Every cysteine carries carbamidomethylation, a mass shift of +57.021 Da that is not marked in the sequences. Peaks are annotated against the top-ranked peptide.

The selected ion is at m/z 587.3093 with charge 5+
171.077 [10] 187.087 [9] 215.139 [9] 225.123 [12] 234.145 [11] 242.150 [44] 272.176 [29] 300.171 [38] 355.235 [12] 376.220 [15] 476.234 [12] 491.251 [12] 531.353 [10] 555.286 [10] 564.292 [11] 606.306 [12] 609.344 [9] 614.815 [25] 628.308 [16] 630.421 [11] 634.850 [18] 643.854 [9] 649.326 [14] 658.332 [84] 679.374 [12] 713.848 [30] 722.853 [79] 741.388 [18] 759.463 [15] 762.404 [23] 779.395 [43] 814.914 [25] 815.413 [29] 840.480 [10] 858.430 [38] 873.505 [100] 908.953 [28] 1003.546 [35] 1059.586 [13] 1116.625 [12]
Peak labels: IT internal = 215.139, b2-NH3 = 225.123, y2 = 234.145, b2 = 242.150, b3 = 355.235, y4 = 376.220, y5 = 491.251, y10-H2O 2+ = 555.286, y10 2+ = 564.292, y17 3+ = 606.306, b10 2+ = 609.344, y11 2+ = 614.815, y6 = 628.308, b11-H2O 2+ = 643.854, y12-H2O 2+ = 649.326, y12 2+ = 658.332, b12-H2O 2+ = 679.374, y13-H2O 2+ = 713.848, y13 2+ = 722.853, y7 = 741.388, y14 2+ = 779.395, y15 2+ = 814.914, y15 2+ isotope = 815.413, b7 = 840.480, y16 2+ = 858.430, y17 2+ = 908.953, b8 = 1003.546, b9 = 1116.625
Suggested sequence: LQLVKEEYITSALESTEEKLHDAASK, high
Mods: none; Elemental formula: C128H210N32O46; Calculated monoisotopic mass: 2931.5077 Da; Mass error: +0.8 ppm; Intensity explained: 70%; Protein: Kinesin-like protein KIF11 (KIF11, P52732); Position in protein: 473-498; Taxon: Homo sapiens; Measured neutral mass: 2931.510 Da

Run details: organism=Homo sapiens. Recorded for this sample: strain: HEK-293T; material: cells; genotype: Flag-CDK4 overexpression; treatment: anti-Flag immunoprecipitation; time: 48 h after transfection; extract: Flag M2-agarose pull-down, SDS-PAGE. The protease used was trypsin. Measured on Orbitrap Fusion Lumos (HCD).